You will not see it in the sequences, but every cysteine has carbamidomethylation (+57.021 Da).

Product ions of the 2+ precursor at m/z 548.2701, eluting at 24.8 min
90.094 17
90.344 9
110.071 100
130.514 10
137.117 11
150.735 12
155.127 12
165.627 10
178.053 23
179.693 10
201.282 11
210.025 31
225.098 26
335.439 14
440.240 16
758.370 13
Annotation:
y1 +K[+8.0142]: 155.127
y4 +PGM: 440.240
y8: 758.370
b2 +HS: 225.098
y1-H2O: 137.117
imm(H): 110.071
Ranking: {"HSLSGSSPGMK[+8.0142]": 0.80, "other": 0.20}

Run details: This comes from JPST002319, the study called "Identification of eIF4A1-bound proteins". The sample analysed here came from Homo sapiens. SILAC labelling (light naive, heavy SBP-eIF4A1); streptavidin pulldown from lysates; pulldowns pooled; LC-MS/MS on Q Exactive. Conditions of this sample: strain: HEK293; material: cells; extract: streptavidin pulldown; silac mix: light naive cells vs heavy SBP-tagged eIF4A1-expressing cells. The peptides result from digestion with trypsin. Source instrument: Q Exactive.